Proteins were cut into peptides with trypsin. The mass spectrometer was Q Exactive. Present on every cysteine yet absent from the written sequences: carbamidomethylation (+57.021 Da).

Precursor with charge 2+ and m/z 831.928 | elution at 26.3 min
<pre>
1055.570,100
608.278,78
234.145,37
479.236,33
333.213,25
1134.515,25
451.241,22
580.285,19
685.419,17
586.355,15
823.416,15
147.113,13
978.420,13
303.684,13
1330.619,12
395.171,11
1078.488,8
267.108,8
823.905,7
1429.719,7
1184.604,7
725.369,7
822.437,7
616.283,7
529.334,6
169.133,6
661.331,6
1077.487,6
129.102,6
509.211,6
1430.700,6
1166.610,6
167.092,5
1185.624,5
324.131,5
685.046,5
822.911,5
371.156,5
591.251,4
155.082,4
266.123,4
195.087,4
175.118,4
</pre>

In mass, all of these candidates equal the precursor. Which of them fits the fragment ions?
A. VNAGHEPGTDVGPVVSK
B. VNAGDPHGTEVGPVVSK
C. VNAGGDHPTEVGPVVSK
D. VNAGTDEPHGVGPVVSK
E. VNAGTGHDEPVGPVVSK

The answer is A, VNAGHEPGTDVGPVVSK. Compare the matched b and y ions: 18 for A, 14 for B, 14 for C, 14 for D and 14 for E.

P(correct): 99%
Assignments: [(147.113, "y1"), (234.145, "y2"), (333.213, "y3"), (529.334, "y5"), (586.355, "y6"), (685.419, "y7"), (1055.570, "y11"), (1184.604, "y12"), (661.331, "y13^2"), (725.369, "y15^2"), (479.236, "b5"), (608.278, "b6"), (978.420, "b10"), (1077.487, "b11"), (1134.515, "b12"), (616.283, "b13^2"), (1330.619, "b14"), (1429.719, "b15"), (129.102, "y1-H2O"), (1166.610, "y12-H2O"), (591.251, "b6-NH3"), (451.241, "a5"), (580.285, "a6"), (822.911, "parent-H2O^2"), (823.416, "parent-NH3^2"), (155.082, "internal-PG"), (167.092, "internal-GH-CO"), (195.087, "internal-GH"), (266.123, "internal-AGH"), (267.108, "internal-HE"), (324.131, "internal-GHE"), (371.156, "internal-PGTD")]